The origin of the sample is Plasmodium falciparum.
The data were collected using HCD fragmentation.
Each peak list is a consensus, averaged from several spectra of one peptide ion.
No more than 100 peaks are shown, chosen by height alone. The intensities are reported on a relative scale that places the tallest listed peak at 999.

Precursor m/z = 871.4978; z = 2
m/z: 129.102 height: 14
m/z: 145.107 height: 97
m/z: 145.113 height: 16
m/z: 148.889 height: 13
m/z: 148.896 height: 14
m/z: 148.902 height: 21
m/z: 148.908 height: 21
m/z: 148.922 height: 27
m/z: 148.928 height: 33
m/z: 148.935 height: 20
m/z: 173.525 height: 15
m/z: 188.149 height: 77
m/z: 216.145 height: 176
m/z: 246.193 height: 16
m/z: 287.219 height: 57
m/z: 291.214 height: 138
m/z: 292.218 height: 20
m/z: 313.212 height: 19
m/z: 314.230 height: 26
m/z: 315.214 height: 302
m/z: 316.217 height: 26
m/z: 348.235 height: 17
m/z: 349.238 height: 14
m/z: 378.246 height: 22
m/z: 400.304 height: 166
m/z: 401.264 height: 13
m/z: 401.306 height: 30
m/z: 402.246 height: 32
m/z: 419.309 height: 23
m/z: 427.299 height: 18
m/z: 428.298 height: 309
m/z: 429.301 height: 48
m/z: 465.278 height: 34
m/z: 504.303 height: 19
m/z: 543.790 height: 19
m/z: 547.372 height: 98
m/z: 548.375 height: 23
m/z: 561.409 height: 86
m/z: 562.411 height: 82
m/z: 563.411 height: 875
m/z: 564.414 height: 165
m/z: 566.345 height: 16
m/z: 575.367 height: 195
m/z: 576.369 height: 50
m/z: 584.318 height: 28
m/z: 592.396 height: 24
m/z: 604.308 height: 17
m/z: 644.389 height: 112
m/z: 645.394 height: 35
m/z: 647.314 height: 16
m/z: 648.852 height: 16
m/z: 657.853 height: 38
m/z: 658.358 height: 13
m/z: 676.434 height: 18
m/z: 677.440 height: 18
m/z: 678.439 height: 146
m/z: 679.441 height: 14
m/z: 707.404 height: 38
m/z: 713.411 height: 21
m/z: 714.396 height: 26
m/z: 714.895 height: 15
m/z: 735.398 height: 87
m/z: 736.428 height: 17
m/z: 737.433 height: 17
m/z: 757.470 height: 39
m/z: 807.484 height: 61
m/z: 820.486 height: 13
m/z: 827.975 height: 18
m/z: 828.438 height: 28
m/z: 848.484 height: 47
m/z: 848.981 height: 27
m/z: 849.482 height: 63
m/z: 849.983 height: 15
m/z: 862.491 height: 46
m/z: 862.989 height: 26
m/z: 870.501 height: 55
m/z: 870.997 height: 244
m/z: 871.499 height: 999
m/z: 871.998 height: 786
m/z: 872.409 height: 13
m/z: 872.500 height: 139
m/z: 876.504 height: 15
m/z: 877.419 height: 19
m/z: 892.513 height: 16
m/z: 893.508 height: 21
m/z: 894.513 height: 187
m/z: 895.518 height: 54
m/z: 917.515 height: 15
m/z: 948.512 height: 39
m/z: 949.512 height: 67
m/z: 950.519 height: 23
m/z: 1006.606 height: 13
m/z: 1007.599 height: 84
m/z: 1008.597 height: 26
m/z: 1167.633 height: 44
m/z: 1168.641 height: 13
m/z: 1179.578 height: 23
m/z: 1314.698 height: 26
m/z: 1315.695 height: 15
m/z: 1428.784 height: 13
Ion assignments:
tag ion: 145.11
a1: 188.15
b1: 216.15
a2: 287.22
y1: 291.21
y1 13C: 292.22
b2: 315.21
b2 13C: 316.22
a3: 400.30
a3 13C: 401.31
b3: 428.30
b3 13C: 429.30
y6^2+: 504.30
a4: 547.37
a4 13C: 548.38
y2: 563.41
y2 13C: 564.41
b4: 575.37
b4 13C: 576.37
y7^2+: 584.32
int. SEDK[+144.1021]: 604.31
y8-H2O^2+: 648.85
y8^2+: 657.85
y8^2+ 13C: 658.36
y3: 678.44
y3 13C: 679.44
a5: 707.40
y9^2+: 714.40
y9^2+ 13C: 714.90
b5: 735.40
y4: 807.48
a6: 820.49
b6: 848.48
precursor-H2O^2+: 862.49
precursor-H2O^2+ 13C: 862.99
precursor^2+: 871.50
precursor^2+ 13C: 872.00
precursor^2+ 13C2: 872.50
y5-H2O: 876.50
y5: 894.51
y5 13C: 895.52
b7-H2O: 917.52
y6: 1007.60
y6 13C: 1008.60
y7: 1167.63
y7 13C: 1168.64
b9: 1179.58
y8: 1314.70
y8 13C: 1315.70
Peptide call: [+144.1021]-AVLFC[+57.0215]LSEDK[+144.1021]K[+144.1021] [0.99]
Mods: an iTRAQ 4-plex tag on the N-terminus, carbamidomethylation on C5, an iTRAQ 4-plex tag on K10 and an iTRAQ 4-plex tag on K11; Formula: C70[13C]9H132N17[15N]3O21S; Backbone bonds with an ion: 10 of 10